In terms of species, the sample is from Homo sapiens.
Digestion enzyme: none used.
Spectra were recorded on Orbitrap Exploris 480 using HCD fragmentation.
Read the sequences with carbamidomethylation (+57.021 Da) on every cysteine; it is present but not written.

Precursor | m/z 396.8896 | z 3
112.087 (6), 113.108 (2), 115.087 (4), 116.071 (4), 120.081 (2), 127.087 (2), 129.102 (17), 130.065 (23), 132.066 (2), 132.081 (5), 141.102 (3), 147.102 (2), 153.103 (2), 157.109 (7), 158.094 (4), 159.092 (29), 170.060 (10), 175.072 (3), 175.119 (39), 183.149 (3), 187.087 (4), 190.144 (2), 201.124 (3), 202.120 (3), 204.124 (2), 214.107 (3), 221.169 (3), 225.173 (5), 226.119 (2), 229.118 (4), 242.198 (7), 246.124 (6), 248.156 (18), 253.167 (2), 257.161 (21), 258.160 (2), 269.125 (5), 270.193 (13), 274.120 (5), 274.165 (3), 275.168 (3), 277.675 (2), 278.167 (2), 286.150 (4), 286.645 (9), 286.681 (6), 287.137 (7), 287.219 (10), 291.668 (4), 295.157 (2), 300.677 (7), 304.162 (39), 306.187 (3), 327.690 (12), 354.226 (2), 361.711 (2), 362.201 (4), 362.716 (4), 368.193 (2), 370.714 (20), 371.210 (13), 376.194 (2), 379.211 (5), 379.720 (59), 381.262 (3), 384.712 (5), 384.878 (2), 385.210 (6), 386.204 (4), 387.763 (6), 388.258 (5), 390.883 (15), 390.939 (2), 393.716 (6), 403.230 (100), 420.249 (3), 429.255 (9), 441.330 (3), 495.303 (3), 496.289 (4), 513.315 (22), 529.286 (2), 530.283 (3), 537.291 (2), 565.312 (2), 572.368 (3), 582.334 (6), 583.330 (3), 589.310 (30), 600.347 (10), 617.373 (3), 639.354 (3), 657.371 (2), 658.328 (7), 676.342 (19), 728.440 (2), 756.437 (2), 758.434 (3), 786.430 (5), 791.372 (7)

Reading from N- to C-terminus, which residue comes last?
That is arginine (R).

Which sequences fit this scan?
RLKDSWVER, probability 0.99

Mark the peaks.
112.09: R-NH3 immonium, 127.09: b2-NH3^2, 157.11: y1-H2O, 158.09: y1-NH3, 159.09: W immonium, 175.12: y1, 201.12: int(VE-CO), 202.12: y3^2, 229.12: int(VE), 242.20: a2, 246.12: int(SW-CO), 248.16: b4-H2O^2, 253.17: b2-NH3, 257.16: b4^2, 270.19: b2, 274.12: int(SW), 286.15: y2-H2O, 286.65: y4-NH3^2, 287.14: y2-NH3, 291.67: b5-H2O^2, 295.16: y4^2, 300.68: b5^2, 304.16: y2, 381.26: b3-NH3, 384.71: b6-H2O^2, 386.20: y3-NH3, 390.88: p-H2O^3, 393.72: b6^2, 403.23: y3, 495.30: b4-H2O, 496.29: b4-NH3, 513.32: b4, 582.33: b5-H2O, 589.31: y4, 600.35: b5, 658.33: y5-H2O, 676.34: y5, 758.43: a6, 786.43: b6, 791.37: y6

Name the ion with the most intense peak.
For m/z 403.230, the assignment is y3: the last 3 residues (VER), charge 1+.

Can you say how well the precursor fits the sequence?
Against the calculated m/z of 396.8876, the error is +4.9 ppm.

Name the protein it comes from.
Lanosterol 14-alpha demethylase (CYP51A1, Q16850), residues 416 to 424.

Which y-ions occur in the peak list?
y1, y2, y3, y4, y5 and y6.